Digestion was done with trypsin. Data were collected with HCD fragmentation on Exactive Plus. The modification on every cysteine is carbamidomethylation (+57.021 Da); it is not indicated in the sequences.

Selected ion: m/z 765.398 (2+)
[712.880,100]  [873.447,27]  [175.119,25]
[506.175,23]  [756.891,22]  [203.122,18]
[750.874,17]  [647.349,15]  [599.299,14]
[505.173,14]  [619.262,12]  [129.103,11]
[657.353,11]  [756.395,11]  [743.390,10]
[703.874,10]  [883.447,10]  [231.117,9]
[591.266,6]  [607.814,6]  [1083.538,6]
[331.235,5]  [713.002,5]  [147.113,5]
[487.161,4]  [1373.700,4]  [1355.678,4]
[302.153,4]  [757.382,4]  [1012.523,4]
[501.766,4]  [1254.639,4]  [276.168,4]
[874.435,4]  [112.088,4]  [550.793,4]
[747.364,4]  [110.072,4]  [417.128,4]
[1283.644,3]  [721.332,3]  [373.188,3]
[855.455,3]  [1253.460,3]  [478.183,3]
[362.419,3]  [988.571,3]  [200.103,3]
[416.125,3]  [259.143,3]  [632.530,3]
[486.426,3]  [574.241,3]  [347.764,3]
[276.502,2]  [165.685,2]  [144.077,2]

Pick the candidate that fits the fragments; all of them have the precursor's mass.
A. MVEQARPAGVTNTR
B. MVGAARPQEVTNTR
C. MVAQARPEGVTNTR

Answer: C (MVAQARPEGVTNTR). Match counts for b and y ions: 7 for A, 6 for B and 11 for C.

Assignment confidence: firm
Fragment assignments:
175.119: y1 +R
276.168: y2 +T
647.349: y6
873.447: y8 +PE
550.793: y10++ +AR
231.117: b2 +MV
302.153: b3 +A
657.353: b6 +QAR
883.447: b8 +PE
1254.639: b12
1355.678: b13 +T
259.143: y2-NH3
373.188: y3-NH3
1012.523: y9-NH3
203.122: a2
855.455: a8
756.395: p-H2O++
756.891: p-NH3++
112.088: imm R-NH3